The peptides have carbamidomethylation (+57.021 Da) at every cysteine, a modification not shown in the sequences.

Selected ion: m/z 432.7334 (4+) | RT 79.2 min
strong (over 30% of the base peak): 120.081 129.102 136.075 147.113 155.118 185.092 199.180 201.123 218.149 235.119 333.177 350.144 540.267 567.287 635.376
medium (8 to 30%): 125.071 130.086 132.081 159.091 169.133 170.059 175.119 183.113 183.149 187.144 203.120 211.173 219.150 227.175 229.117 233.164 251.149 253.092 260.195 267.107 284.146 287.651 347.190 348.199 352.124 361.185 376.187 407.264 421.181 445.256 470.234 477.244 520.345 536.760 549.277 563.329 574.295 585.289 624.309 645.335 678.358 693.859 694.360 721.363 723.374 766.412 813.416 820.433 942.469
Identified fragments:
y1 +K: 147.113
y2 +A: 218.149
y3 +D: 333.177
y4 +H: 470.234
y5 +P: 567.287
y5^2+: 284.146
y7 +FV: 813.416
y8 +E: 942.469
y9^2+ +H: 540.267
y11^2+ +PL: 645.335
y12^2+ +P: 693.859
b2 +LL: 227.175
y1-H2O: 129.102
y1-NH3: 130.086
y2-NH3: 201.123
y5-H2O: 549.277
a2: 199.180
internal-PHD: 350.144
internal-EFV: 376.187
internal-PHDA: 421.181
internal-PPLH: 445.256
internal-PLHE: 477.244
internal-PPLHE: 574.295
internal-PLHEF: 624.309
internal-PPLHEF: 721.363
imm(F): 120.081
y12^2+ iso1: 694.360
Top hit: LLDPPLHEFVPHDAK
Match confidence: almost certain, 99%
PTMs: none
Calculated monoisotopic mass: 1726.9043 Da
Precursor error: +0.1 ppm
Share of listed intensity explained: 55%
Observed mass: 1726.904 Da
Residues whose order the peaks leave open: P5-L6, F9-V10

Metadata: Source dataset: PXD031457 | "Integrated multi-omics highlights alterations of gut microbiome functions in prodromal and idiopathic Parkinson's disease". Sample conditions: organism: human gut metagenome; material: feces. Proteolysis was carried out with trypsin. For these measurements the instrument was Q Exactive HF.